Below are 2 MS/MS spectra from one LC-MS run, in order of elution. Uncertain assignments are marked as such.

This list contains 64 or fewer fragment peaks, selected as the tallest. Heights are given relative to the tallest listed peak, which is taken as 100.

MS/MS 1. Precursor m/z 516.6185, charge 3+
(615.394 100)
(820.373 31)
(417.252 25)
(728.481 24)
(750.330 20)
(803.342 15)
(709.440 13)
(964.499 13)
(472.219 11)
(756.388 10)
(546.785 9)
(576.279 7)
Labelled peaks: y5 = 615.394 | b7 = 820.373 | y3 = 417.252 | y6 = 728.481 | b7-NH3 = 803.342 | b4 = 472.219
Peptide call: M(+15.99)PNIYNALVVK(+57.02)GR
Confidence: very low, 35%
Other contenders: something unlisted, medium, 65%

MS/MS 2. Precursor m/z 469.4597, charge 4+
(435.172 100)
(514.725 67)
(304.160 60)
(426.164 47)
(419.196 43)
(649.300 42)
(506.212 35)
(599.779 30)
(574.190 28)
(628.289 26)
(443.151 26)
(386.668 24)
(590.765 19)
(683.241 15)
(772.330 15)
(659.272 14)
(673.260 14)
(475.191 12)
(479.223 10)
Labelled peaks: y7-NH3++ = 435.172 | y9++ = 514.725 | y2 = 304.160 | y9-NH3++ = 506.212 | y11++ = 599.779 | y4 = 574.190 | y3 = 443.151 | y6++ = 386.668 | y6 = 772.330 | b7-H2O = 659.272 | y5 = 673.260
Peptide call: GTNSDTTAVAANVVMDER plus an aluminium ion in place of three protons (+23.958 Da), site not determined
Confidence: low, 40%
Other contenders: something unlisted, low, 60%

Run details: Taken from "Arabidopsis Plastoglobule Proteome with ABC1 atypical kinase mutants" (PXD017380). Species: Arabidopsis thaliana. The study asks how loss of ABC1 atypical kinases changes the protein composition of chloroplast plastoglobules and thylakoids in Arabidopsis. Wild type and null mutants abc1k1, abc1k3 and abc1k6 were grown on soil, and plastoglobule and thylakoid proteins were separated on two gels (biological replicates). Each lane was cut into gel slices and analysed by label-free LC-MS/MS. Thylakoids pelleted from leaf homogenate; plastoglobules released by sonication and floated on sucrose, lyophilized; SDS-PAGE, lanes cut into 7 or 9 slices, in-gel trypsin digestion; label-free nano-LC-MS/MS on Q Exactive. Sample details: strain: Col-0; time: 2.5 weeks growth; medium: soil, 16 hour photoperiod. Protein cleavage by trypsin. Data were collected on Q Exactive.